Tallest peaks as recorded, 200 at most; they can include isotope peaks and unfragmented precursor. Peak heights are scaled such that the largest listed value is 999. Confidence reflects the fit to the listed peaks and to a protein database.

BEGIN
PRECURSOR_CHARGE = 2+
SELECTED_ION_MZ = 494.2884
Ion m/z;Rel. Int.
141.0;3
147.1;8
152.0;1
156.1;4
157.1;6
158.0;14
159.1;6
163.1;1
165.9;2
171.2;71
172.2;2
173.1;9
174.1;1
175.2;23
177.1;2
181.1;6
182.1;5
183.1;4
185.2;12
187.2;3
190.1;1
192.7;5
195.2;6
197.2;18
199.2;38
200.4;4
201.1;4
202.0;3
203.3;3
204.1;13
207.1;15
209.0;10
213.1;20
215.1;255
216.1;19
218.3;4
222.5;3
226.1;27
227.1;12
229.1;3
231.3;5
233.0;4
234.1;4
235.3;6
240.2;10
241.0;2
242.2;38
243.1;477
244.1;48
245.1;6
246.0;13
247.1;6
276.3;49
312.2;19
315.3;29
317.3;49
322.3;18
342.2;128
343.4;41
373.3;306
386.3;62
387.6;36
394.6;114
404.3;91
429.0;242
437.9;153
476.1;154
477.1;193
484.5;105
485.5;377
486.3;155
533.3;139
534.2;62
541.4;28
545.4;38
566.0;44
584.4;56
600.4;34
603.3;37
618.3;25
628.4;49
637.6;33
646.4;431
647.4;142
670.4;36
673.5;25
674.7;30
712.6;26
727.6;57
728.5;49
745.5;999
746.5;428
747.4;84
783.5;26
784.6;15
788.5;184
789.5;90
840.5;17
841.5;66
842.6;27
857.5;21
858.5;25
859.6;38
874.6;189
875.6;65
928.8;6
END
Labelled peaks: y6 at 745.5, b2 at 243.1, y5 at 646.4, y6 M+1 at 746.5, precursor-H2O(2+) at 485.5, y6(2+) at 373.3, a2 at 215.1, y7-H2O(2+) at 429.0, y7 at 874.6, y7(2+) at 437.9, y5 M+1 at 647.4, y4 at 533.3, b3 at 342.2, y3 at 404.3, b7 at 841.5, y7 M+1 at 875.6, y4 M+1 at 534.2, y3-H2O at 386.3, b5 at 584.4, y2 at 276.3, y5-H2O at 628.4, b7 M+1 at 842.6, y7-NH3 at 857.5
Putative peptide: IEVLEKEK - 99%
Modifications: none; Molecular formula: C44H78N10O15; Calculated mass: 986.5648 Da; Explained intensity: 67%; Backbone bonds with an ion: 7 of 7; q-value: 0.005; Neutral mass: 986.562 Da

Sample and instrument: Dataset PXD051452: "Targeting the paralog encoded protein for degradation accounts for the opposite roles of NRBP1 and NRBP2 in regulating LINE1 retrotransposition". Species of origin: Homo sapiens. Experimental condition: strain: MCF-7; material: cells; extract: immunoprecipitate, in-gel trypsin digest. The protease used was trypsin. The fragment scans are low resolution (about ±0.5 m/z).